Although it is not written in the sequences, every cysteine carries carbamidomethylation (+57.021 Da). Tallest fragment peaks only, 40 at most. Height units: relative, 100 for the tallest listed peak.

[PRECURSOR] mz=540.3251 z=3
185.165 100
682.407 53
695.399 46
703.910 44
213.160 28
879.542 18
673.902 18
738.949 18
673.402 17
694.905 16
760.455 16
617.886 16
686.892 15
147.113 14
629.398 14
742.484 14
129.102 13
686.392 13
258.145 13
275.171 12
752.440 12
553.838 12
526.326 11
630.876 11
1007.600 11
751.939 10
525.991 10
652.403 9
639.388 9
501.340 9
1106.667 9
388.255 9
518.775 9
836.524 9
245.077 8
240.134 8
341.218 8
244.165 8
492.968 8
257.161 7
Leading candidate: VIEK[+43.0058]VQHIQLLQK
Certainty: 0.90
Also possible: nothing close
Modifications: carbamylation on K4
Formula: C73H127N21O20
Monoisotopic mass: 1617.9566 Da
Share of listed intensity explained: 65%
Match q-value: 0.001
Protein: Fibrinogen alpha chain (FGA, P02671)
Location: 145-157
Marked peaks: y1-H2O at 129.102, y1 at 147.113, a2 at 185.165, b2 at 213.160, y2-H2O at 257.161, y2-NH3 at 258.145, y2 at 275.171, y3 at 388.255, y4 at 501.340, y9 2+ at 553.838, y5 at 629.398, y10-NH3 2+ at 630.876, y10 2+ at 639.388, y11-H2O 2+ at 694.905, y11-NH3 2+ at 695.399, y11 2+ at 703.910, y6 at 742.484, y12-NH3 2+ at 751.939, y12-NH3 2+ iso1 at 752.440, y12 2+ at 760.455, y7 at 879.542, y8 at 1007.600, y9 at 1106.667

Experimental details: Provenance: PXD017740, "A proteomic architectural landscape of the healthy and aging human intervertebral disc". The sample was sourced from Homo sapiens. Experimental condition: material: intervertebral disc; extract: 4M guanidine hydrochloride extract, tryptic peptides; fraction: high pH reversed-phase fraction 2. The peptides come from proteins digested with trypsin. Setup: Orbitrap Fusion Lumos, HCD.